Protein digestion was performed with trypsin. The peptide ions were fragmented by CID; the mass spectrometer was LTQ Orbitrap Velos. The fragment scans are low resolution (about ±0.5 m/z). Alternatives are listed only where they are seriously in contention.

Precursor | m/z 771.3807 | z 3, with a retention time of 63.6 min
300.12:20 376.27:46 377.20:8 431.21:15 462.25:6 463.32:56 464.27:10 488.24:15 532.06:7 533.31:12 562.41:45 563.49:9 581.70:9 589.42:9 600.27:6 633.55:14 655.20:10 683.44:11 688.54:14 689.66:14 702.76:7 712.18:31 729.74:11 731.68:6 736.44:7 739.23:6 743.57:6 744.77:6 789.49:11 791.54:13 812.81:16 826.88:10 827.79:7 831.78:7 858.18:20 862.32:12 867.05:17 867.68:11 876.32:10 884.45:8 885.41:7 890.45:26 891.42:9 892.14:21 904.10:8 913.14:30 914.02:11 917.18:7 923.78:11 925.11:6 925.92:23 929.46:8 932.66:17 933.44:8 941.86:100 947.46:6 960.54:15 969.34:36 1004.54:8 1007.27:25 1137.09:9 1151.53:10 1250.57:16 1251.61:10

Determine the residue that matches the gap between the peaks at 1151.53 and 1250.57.
The interval measures 99.04 and matches valine (V), residue mass 99.07.

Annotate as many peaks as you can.
376.27 [y1 +K(+229.16)] | 463.32 [y2 +S] | 562.41 [y3 +V] | 633.55 [y4 +A] | 791.54 [y6 +GT] | 532.06 [y9^2 +GDV] | 655.20 [y11^2 +FV] | 683.44 [y12^2 +G] | 826.88 [y15^2 +ETG] | 884.45 [y16^2 +D] | 913.14 [y17^2 +G] | 941.86 [y18^2 +G] | 1007.27 [y19^2 +M] | 300.12 [b3 +(+42.01)-SVA] | 431.21 [b4 +M] | 488.24 [b5 +G] | 947.46 [b10] | 1004.54 [b11 +G] | 1151.53 [b12 +F] | 1250.57 [b13 +V] | 925.92 [b20^2] | 969.34 [b21^2 +S] | 904.10 [y17-H2O^2] | 932.66 [y18-H2O^2] | 929.46 [b10-H2O] | 867.05 [b19-H2O^2] | 712.18 [y13^2 or b15^2] | 890.45 [b9 or y7] | 377.20 [y1 iso1] | 464.27 [y2 iso1] | 563.49 [y3 iso1] | 1251.61 [b13 iso1]

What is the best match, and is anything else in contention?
{"(+42.01)-SVAMGGDETGGFVGDVGTAVSK(+229.16)": "high"}

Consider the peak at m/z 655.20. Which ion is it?
It is y11^2 at m/z 655.20: the last 11 residues (FVGDVGTAVSK), charge 2+.

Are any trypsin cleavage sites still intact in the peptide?
Missed sites: 0.

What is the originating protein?
Actin-related protein 4 (PECAL_5P11260, A0A8J2SWU6), residues 2 to 23.

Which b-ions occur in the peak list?
b3, b4, b5, b10, b11, b12, b13, b20 and b21.